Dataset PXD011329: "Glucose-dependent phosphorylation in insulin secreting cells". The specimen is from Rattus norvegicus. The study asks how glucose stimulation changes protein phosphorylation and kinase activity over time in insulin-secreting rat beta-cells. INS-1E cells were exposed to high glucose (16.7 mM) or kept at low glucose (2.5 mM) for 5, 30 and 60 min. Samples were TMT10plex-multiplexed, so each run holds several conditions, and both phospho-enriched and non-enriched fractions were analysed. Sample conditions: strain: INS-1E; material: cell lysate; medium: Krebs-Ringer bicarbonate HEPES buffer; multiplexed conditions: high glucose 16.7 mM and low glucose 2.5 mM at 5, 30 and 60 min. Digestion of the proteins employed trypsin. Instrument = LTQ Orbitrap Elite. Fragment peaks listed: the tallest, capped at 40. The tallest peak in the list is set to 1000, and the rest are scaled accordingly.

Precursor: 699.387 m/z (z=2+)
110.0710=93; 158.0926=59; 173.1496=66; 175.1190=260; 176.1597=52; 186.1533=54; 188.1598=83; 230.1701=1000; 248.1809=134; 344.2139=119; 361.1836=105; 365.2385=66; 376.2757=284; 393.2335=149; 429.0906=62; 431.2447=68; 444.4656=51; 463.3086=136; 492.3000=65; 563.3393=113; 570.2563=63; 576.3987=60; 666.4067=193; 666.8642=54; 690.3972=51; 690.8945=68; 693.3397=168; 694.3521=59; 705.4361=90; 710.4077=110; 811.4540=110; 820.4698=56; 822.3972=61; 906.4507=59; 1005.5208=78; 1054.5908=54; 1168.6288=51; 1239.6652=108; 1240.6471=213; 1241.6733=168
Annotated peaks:
- 230.17: cleaved tag
- 344.21: b1
- 376.28: y1
- 431.24: b2
- 463.31: y2
- 576.40: y3
- 693.34: b4
- 705.44: y4
- 820.47: y5
- 822.40: b5
Possible identities:
* (tmt)-NSFDELSK(tmt): firm, 99%
Chemical formula: C56[13C]8H102N12[15N]2O20; Explained intensity: 42%; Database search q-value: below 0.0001; Taxon: Rattus norvegicus; Neutral mass: 1396.759 Da